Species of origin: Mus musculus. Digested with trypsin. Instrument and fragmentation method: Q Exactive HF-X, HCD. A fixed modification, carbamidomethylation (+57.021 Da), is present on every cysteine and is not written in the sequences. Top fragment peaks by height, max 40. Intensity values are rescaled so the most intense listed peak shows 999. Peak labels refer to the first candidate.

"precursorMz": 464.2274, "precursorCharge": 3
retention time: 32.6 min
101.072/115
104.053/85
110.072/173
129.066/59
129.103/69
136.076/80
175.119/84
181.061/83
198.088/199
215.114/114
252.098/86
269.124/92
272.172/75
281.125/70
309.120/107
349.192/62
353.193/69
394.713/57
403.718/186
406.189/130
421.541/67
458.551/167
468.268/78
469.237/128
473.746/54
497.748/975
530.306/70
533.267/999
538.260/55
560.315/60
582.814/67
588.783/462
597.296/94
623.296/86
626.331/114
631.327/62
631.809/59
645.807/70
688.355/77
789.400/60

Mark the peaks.
101.072 (a(2)); 104.053 (imm(M)); 129.066 (b(2)); 136.076 (imm(Y)); 175.119 (y(1)); 198.088 (b(3)); 269.124 (int(AS(-h2o)Q)); 272.172 (y(2)); 309.120 (b(4)-NH3); 353.193 (y(6)²⁺); 394.713 (y(7)-H2O²⁺); 403.718 (y(7)²⁺); 421.541 (y(12)³⁺); 458.551 (parent-NH3³⁺); 468.268 (y(4)-NH3); 469.237 (y(8)²⁺); 497.748 (y(9)²⁺); 533.267 (y(10)²⁺); 588.783 (y(11)-NH3²⁺); 597.296 (y(11)²⁺); 623.296 (y(12)-NH3²⁺); 631.327 (y(5)-NH3); 631.809 (y(12)²⁺); 688.355 (y(6)-NH3); 789.400 (y(7)-NH3)

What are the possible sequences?
GAS(-h2o)QAGMTGYGRPR
Posterior probability: 90%